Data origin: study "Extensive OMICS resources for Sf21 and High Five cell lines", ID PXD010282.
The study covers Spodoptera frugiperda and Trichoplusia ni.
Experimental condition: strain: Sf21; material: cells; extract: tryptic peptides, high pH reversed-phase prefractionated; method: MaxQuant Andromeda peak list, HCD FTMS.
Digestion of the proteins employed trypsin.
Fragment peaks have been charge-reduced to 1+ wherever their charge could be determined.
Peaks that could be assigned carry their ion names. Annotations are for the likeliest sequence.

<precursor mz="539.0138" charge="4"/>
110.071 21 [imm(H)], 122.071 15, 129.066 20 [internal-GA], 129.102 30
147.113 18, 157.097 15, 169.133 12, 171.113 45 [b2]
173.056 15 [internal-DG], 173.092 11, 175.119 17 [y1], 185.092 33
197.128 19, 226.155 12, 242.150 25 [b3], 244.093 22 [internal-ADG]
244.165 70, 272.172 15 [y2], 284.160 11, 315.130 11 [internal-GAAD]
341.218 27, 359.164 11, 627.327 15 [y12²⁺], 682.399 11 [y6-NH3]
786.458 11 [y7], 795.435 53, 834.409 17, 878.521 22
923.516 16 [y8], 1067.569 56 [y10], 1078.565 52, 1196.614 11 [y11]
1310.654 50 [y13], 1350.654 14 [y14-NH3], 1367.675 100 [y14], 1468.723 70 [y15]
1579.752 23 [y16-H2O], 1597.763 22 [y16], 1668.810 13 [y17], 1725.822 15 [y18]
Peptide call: LGAADGAETGGGEGSHSSIARPR [firm, 99%]
Elemental formula: C86H141N31O34 | Mass error: +0.2 ppm | Intensity explained: 59% | Bond coverage: 15 of 22 | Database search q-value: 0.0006 | Protein's organism: Spodoptera frugiperda | Order taken from the database: L1-G2, A4-D5, G14-S15, S17-R21